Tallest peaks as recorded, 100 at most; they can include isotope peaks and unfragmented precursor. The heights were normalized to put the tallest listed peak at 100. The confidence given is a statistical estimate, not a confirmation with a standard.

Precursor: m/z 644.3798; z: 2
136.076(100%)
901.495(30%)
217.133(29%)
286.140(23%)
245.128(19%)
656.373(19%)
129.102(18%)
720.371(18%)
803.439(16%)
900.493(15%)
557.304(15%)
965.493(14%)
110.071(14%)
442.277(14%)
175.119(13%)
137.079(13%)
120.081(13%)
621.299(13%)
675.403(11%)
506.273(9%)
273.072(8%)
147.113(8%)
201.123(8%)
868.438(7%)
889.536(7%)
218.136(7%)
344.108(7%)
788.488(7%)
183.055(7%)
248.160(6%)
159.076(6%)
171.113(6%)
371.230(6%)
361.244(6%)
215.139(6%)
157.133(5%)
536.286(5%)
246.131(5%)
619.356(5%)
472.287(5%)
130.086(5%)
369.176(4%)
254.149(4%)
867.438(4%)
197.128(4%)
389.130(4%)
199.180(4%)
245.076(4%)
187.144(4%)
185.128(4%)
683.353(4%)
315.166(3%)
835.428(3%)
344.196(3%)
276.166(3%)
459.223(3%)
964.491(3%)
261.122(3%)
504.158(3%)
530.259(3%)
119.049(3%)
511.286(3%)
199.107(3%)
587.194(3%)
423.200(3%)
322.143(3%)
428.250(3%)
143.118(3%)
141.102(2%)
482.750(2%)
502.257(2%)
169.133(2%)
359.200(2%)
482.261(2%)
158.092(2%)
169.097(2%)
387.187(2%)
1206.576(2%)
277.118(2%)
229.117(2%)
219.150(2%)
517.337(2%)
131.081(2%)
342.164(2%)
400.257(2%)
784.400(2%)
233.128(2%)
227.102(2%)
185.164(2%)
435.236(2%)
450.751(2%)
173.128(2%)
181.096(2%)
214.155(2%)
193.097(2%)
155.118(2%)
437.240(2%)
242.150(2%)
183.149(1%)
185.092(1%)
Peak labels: 147.113 (y1), 248.160 (y2), 361.244 (y3), 517.337 (y5), 675.403 (y7), 788.488 (y8), 889.536 (y9), 171.113 (b2), 286.140 (b3), 129.102 (y1-H2O), 130.086 (y1-NH3), 482.261 (b5-H2O), 143.118 (a2)
Best hit: LGDLTLGTGVITK, high
Precursor mass error: +0.4 ppm; Explained intensity: 15%; Bond coverage: 9 of 12; Precursor neutral mass: 1286.745 Da; Residues the ladder does not order: L1-G2, G7-T8, G9-V10

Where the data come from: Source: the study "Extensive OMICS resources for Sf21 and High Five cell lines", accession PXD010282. The study's record names Spodoptera frugiperda and Trichoplusia ni. Conditions of this sample: strain: Sf21; material: cells; extract: tryptic peptides, high pH reversed-phase prefractionated; method: MaxQuant Andromeda peak list, HCD FTMS. Proteins were cut into peptides with trypsin. Processing: isotope clusters collapsed and converted to charge 1; other peaks left as measured.